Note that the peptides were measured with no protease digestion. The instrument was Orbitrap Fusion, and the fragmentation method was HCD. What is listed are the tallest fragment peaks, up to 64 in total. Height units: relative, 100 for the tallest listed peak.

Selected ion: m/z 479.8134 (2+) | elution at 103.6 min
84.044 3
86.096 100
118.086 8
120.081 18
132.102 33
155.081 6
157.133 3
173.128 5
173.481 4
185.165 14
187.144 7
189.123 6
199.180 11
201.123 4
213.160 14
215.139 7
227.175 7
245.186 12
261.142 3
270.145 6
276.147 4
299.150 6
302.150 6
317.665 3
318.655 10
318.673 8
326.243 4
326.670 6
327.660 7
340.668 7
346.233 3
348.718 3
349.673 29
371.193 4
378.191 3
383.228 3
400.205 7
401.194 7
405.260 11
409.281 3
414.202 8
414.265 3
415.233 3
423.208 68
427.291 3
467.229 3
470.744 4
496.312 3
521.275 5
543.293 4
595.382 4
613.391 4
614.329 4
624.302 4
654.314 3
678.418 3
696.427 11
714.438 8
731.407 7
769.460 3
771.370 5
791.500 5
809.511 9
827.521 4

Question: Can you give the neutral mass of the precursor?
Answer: The value is 957.612 Da, the product of (m/z − 1.00728) and 2.

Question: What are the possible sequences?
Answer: VLLTSVTLL - 0.98

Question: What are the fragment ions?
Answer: Imm-L/I 86.096, y1 132.102, a2 185.165, b2 213.160, y2-H2O 227.175, y2 245.186, b3 326.243, y3 346.233, b4-H2O 409.281, b4 427.291, b5-H2O 496.312, b6-H2O 595.382, b6 613.391, b7-H2O 696.427, b7 714.438, b8-H2O 809.511, b8 827.521

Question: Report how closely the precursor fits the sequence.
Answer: The error is +1.3 ppm, given a calculated m/z of 479.8128.

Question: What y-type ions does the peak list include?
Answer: y1, y2 and y3.